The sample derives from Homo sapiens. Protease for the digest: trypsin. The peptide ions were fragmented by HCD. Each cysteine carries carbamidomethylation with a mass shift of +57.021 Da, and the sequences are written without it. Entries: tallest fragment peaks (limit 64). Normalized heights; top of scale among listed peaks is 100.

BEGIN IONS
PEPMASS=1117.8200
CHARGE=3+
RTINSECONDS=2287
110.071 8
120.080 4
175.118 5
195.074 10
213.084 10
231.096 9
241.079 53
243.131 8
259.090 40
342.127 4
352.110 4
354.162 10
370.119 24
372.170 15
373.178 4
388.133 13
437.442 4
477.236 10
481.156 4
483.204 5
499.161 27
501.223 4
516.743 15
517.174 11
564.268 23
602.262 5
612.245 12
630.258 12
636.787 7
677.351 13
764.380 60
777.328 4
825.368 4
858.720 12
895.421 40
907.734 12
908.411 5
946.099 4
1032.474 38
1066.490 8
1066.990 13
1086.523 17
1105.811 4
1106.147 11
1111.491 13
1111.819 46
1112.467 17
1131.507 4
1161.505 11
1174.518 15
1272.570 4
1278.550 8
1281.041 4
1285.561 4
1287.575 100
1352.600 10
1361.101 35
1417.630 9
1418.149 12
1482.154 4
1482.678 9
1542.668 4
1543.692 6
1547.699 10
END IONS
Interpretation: EEEELFPESERPEMLSEQEHMSISGSSAR isolated at M+1
Estimated confidence: 0.90
Other candidates: -
Theoretical neutral mass: 3349.4715 Da; Bond coverage: 15 of 28; Protein: Poly(U)-binding-splicing factor PUF60 (PUF60, Q9UHX1); Position in protein: 420-448; Organism: Homo sapiens; Neutral mass: 3350.438 Da (M+1 peak); Stretches of unproven order: P7-E8, S9-E10, R11-Q18, G25-A28
Interpreted peaks: 110.071 [imm(H)] | 120.080 [imm(F)] | 175.118 [y1] | 231.096 [a2] | 241.079 [b2-18] | 243.131 [int. EL] | 259.090 [b2] | 354.162 [int. EEL-18] | 370.119 [b3-18] | 372.170 [int. EEL] | 373.178 [int. SER] | 388.133 [b3] | 477.236 [y5] | 499.161 [b4-18] | 516.743 [y10(2+)] | 517.174 [b4] | 564.268 [y6] | 602.262 [a5] | 612.245 [b5-18] | 630.258 [b5] | 636.787 [y12-17(2+)] | 677.351 [y7] | 764.380 [y8] | 777.328 [b6] | 895.421 [y9] | 1032.474 [y10] | 1066.490 [y19(2+)] | 1066.990 [y19(2+) iso1] | 1111.491 [prec-18(3+)] | 1111.819 [prec-17(3+)] | 1161.505 [y11] | 1174.518 [y21(2+)] | 1272.570 [y12-17] | 1278.550 [y23-18(2+)] | 1287.575 [y23(2+)] | 1352.600 [y24-17(2+)] | 1361.101 [y24(2+)] | 1417.630 [y25(2+)] | 1482.154 [y26(2+)]